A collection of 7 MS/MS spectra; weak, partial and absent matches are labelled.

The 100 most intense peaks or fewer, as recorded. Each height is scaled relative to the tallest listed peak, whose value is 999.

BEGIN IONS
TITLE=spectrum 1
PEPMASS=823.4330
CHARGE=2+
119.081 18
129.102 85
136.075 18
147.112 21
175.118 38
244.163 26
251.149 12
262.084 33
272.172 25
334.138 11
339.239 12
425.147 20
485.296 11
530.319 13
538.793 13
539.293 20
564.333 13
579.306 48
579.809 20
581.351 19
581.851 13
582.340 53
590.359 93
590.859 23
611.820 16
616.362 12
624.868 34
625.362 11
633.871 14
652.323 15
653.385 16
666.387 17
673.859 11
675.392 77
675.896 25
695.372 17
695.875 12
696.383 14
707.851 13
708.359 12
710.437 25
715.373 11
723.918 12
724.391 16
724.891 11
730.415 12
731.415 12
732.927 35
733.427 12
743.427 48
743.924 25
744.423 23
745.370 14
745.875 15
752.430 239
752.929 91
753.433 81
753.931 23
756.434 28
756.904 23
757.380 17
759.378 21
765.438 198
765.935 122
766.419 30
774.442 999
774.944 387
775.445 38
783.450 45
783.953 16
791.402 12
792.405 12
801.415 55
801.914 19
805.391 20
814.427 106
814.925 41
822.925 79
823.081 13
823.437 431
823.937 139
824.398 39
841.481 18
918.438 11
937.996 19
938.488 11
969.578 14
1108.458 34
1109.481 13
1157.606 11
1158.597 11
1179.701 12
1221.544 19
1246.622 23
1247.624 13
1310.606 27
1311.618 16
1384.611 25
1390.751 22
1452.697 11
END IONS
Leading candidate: TPTS(ph)PLKMKPGRPR
Confidence: 98%
Identified fragments:
* 175.118 = y1
* 272.172 = y2
* 339.239 = internal PLK
* 485.296 = y4
* 579.306 = b6-H3PO4
* 582.340 = y5
* 590.359 = y10++
* 590.859 = y10++ isotope
* 624.868 = y11-H3PO4++
* 625.362 = y11-H3PO4++ isotope
* 673.859 = y11++
* 675.392 = y12-H3PO4++
* 675.896 = y12-H3PO4++ isotope
* 710.437 = y6
* 715.373 = y12-H2O++
* 723.918 = y13-H3PO4++
* 724.391 = y12++
* 724.891 = y12++ isotope
* 774.442 = p-H3PO4++
* 774.944 = p-H3PO4++ isotope
* 775.445 = p-H3PO4++ 2nd isotope
* 805.391 = b7
* 814.427 = p-H2O++
* 814.925 = p-H2O++ isotope
* 823.437 = p++
* 823.937 = p++ isotope
* 841.481 = y7
* 918.438 = b8-H2O
* 969.578 = y8
* 1179.701 = y10

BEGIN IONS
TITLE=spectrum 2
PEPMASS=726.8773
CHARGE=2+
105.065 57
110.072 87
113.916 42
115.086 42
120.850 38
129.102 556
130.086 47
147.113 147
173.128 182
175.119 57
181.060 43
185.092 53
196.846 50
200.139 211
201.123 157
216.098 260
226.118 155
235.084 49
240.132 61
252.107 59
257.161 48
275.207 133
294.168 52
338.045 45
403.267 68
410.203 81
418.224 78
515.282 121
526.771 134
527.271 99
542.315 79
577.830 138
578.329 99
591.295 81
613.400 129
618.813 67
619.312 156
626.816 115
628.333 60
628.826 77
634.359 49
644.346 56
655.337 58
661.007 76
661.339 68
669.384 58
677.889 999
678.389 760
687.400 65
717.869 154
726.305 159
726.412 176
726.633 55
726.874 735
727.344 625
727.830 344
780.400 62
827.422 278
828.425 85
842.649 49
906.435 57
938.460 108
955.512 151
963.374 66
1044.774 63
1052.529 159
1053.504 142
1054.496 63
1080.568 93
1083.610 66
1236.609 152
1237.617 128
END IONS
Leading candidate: SLAKDSAS(ph)PIQKK
Confidence: 95%
Identified fragments:
* 129.102 = y1-H2O
* 130.086 = y1-NH3
* 147.113 = y1
* 173.128 = a2
* 200.139 = internal AK
* 201.123 = b2
* 257.161 = internal QK
* 275.207 = y2
* 403.267 = y3
* 515.282 = b5
* 542.315 = y10-H3PO4++
* 577.830 = y11-H3PO4++
* 578.329 = y11-H3PO4++ isotope
* 591.295 = y10++
* 613.400 = y5
* 626.816 = y11++
* 655.337 = b7-H2O
* 677.889 = p-H3PO4++
* 678.389 = p-H3PO4++ isotope
* 717.869 = p-H2O++
* 726.874 = p++
* 780.400 = y6
* 938.460 = y8
* 955.512 = y9-H3PO4
* 1053.504 = y9
* 1054.496 = y9 isotope
* 1080.568 = b11-H3PO4
* 1083.610 = y10-H3PO4

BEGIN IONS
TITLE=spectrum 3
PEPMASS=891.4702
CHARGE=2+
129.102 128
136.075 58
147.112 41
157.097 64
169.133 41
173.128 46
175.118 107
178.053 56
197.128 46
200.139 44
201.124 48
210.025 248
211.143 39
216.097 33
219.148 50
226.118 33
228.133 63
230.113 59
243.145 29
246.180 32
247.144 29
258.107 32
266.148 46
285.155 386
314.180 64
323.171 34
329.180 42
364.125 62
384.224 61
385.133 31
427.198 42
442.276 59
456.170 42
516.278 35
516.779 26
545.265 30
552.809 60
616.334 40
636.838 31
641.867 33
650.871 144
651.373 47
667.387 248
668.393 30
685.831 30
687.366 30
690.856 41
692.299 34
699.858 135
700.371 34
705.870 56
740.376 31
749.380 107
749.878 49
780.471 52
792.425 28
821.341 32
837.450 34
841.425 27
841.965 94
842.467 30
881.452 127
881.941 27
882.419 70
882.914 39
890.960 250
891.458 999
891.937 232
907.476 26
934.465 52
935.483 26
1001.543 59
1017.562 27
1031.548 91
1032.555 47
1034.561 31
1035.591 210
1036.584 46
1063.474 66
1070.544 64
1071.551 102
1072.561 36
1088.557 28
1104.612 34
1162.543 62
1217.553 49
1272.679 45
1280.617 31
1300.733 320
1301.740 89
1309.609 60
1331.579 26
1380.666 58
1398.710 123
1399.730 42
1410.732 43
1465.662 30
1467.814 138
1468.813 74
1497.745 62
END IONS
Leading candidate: GVQVPVS(ph)PGTIPQPVAR
Confidence: 99%
Identified fragments:
* 129.102 = a2
* 157.097 = b2
* 169.133 = internal VP-CO
* 175.118 = y1
* 197.128 = internal VP
* 200.139 = internal VQ-CO
* 211.143 = internal IP
* 226.118 = internal PQ
* 228.133 = internal VQ
* 285.155 = b3
* 323.171 = internal PQP
* 364.125 = internal PVS(ph)
* 384.224 = b4
* 442.276 = y4
* 552.809 = y11-H3PO4++
* 650.871 = y13-H3PO4++
* 651.373 = y13-H3PO4++ isotope
* 667.387 = y6
* 668.393 = y6 isotope
* 690.856 = y13-H2O++
* 699.858 = y13++
* 700.371 = y13++ isotope
* 780.471 = y7
* 891.458 = p++
* 1017.562 = b11-H3PO4
* 1035.591 = y10
* 1036.584 = y10 isotope
* 1104.612 = y11-H3PO4
* 1300.733 = y13-H3PO4
* 1301.740 = y13-H3PO4 isotope
* 1398.710 = y13
* 1399.730 = y13 isotope

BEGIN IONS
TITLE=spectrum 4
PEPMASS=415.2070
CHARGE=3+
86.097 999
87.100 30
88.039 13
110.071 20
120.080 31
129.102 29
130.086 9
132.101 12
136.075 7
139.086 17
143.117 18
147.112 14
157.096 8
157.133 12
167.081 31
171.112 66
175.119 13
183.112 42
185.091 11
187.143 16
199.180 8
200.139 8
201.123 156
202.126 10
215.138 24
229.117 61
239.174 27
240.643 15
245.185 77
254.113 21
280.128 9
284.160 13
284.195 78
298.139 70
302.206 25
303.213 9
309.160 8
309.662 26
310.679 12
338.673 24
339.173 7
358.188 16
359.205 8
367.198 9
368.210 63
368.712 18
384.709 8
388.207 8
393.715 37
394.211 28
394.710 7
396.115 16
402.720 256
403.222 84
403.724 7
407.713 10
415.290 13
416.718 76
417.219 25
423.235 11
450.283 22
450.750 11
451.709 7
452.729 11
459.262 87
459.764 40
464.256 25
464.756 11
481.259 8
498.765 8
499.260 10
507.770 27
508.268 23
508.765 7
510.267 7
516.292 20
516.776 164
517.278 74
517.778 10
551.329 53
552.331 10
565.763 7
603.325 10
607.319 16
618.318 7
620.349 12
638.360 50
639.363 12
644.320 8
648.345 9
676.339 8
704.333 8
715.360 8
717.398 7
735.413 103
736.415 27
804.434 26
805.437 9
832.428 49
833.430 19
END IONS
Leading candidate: IDIS(ph)PSTFRK
Confidence: 99%
Identified fragments:
* 86.097 = L/I immonium
* 87.100 = L/I immonium isotope
* 88.039 = D immonium
* 120.080 = F immonium
* 129.102 = y1-H2O
* 130.086 = y1-NH3
* 147.112 = y1
* 157.096 = internal PS-CO
* 167.081 = internal PS-H2O
* 185.091 = internal PS
* 201.123 = a2
* 202.126 = a2 isotope
* 229.117 = b2
* 310.679 = y5-H2O++
* 339.173 = y8+++
* 359.205 = y6-H2O++
* 368.210 = y6++
* 368.712 = y6++ isotope
* 396.115 = internal DIS(ph)
* 402.720 = y7-H3PO4++
* 403.222 = y7-H3PO4++ isotope
* 403.724 = y7-H3PO4++ 2nd isotope
* 450.283 = y3
* 451.709 = y7++
* 459.262 = y8-H3PO4++
* 459.764 = y8-H3PO4++ isotope
* 516.776 = y9-H3PO4++
* 517.278 = y9-H3PO4++ isotope
* 517.778 = y9-H3PO4++ 2nd isotope
* 551.329 = y4
* 552.331 = y4 isotope
* 565.763 = y9++
* 620.349 = y5-H2O
* 638.360 = y5
* 639.363 = y5 isotope
* 717.398 = y6-H2O
* 735.413 = y6
* 736.415 = y6 isotope
* 804.434 = y7-H3PO4
* 805.437 = y7-H3PO4 isotope

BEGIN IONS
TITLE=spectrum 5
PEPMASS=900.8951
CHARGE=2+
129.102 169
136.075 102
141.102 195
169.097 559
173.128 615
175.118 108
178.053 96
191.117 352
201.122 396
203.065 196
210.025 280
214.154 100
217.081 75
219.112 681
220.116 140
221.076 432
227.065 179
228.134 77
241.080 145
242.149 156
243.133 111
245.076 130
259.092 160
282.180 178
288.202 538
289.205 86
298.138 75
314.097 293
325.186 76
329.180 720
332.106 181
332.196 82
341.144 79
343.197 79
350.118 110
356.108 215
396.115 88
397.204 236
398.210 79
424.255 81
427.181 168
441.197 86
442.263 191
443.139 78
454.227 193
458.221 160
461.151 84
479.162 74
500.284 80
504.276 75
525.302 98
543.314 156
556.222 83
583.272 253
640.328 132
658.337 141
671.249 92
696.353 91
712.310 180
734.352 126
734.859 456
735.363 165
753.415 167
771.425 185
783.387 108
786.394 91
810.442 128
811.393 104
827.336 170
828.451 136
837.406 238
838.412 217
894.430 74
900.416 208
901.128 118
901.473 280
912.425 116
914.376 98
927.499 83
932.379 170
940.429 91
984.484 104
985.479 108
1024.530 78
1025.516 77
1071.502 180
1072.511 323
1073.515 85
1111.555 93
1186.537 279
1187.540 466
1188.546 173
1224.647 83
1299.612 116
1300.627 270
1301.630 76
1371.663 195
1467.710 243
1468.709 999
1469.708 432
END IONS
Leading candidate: TVQLTDLGVS(ph)DLEEDS
Confidence: 99%
Identified fragments:
* 173.128 = a2
* 201.122 = b2
* 203.065 = y2-H2O
* 221.076 = y2
* 325.186 = internal QLT-H2O
* 329.180 = b3
* 332.106 = y3-H2O
* 343.197 = internal QLT
* 350.118 = y3
* 396.115 = internal S(ph)DL
* 424.255 = b4-H2O
* 442.263 = b4
* 458.221 = internal QLTD
* 461.151 = y4-H2O
* 479.162 = y4
* 525.302 = b5-H2O
* 543.314 = b5
* 640.328 = b6-H2O
* 658.337 = b6
* 753.415 = b7-H2O
* 771.425 = b7
* 810.442 = b8-H2O
* 828.451 = b8
* 927.499 = b9
* 932.379 = y9-H3PO4
* 1111.555 = b11-H3PO4
* 1224.647 = b12-H3PO4

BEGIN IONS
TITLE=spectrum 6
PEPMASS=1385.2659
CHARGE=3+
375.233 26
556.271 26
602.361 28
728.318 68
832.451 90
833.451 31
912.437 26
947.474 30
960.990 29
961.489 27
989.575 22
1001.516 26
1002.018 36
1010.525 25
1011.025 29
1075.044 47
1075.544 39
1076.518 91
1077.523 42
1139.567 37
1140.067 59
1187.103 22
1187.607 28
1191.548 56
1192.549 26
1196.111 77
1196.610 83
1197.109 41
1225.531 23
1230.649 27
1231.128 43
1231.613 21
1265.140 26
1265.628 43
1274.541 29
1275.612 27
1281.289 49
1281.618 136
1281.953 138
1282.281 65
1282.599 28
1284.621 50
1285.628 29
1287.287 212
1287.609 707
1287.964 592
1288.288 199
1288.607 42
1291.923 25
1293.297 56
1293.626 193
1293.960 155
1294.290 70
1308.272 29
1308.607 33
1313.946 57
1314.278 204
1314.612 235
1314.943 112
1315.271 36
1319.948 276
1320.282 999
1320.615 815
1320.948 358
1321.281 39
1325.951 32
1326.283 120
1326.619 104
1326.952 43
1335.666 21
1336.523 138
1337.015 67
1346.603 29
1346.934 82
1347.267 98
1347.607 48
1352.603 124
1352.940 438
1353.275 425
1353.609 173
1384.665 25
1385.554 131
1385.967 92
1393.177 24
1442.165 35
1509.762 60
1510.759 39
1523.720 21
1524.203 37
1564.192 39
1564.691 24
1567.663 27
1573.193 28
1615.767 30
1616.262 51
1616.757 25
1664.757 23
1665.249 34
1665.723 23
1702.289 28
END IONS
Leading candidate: IGQQEGDAISERPKPGEKVEELS(ph)S(ph)GT(ph)DEDTENLTVR
Confidence: 99%
Identified fragments:
* 375.233 = y3
* 556.271 = b5
* 602.361 = y5
* 728.318 = b7
* 832.451 = y7
* 833.451 = y7 isotope
* 912.437 = b9
* 947.474 = y8
* 960.990 = b18++
* 961.489 = b18++ isotope
* 1001.516 = b19-H2O++
* 1002.018 = b19-NH3++
* 1010.525 = b19++
* 1011.025 = b19++ isotope
* 1075.044 = b20++
* 1075.544 = b20++ isotope
* 1076.518 = y9
* 1077.523 = y9 isotope
* 1139.567 = b21++
* 1140.067 = b21++ isotope
* 1187.103 = b22-H2O++
* 1187.607 = b22-H2O++ isotope
* 1191.548 = y10
* 1192.549 = y10 isotope
* 1196.111 = b22++
* 1196.610 = b22++ isotope
* 1197.109 = b22++ 2nd isotope
* 1284.621 = b12
* 1285.628 = b12 isotope
* 1352.603 = p-H3PO4+++
* 1352.940 = p-H3PO4+++ isotope
* 1353.275 = p-H3PO4+++ 2nd isotope
* 1353.609 = p-H3PO4+++ 3rd isotope
* 1509.762 = b14
* 1510.759 = b14 isotope
* 1664.757 = y29-H3PO4++
* 1665.249 = y29-H3PO4++ isotope
* 1665.723 = y29-H3PO4++ 2nd isotope

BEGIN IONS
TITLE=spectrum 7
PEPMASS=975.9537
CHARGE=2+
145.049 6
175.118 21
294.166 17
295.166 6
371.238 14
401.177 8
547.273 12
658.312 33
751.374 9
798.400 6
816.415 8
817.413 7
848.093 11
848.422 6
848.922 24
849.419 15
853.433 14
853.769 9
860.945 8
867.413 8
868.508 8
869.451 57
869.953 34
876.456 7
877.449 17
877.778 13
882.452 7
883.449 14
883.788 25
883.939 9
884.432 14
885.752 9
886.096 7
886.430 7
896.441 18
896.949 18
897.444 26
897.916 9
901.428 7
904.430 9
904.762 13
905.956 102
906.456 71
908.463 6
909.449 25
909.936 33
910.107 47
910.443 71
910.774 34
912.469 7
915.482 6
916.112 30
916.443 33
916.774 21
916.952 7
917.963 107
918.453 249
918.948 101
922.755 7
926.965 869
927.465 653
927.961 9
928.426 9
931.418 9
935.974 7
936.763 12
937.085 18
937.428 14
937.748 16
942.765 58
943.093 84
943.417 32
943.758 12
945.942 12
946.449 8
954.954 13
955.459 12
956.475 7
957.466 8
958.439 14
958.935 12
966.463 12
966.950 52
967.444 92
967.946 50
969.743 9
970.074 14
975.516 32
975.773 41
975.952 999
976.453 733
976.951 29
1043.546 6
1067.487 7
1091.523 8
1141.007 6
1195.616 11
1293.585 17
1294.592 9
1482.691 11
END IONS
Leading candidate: unidentified

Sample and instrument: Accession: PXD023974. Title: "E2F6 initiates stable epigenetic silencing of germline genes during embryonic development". Species sampled: Mus musculus. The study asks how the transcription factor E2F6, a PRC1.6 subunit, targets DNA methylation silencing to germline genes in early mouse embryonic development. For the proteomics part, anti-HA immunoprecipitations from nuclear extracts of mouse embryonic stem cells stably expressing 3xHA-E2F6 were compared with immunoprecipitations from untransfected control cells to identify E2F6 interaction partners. The spectra were recorded on Q Exactive Plus.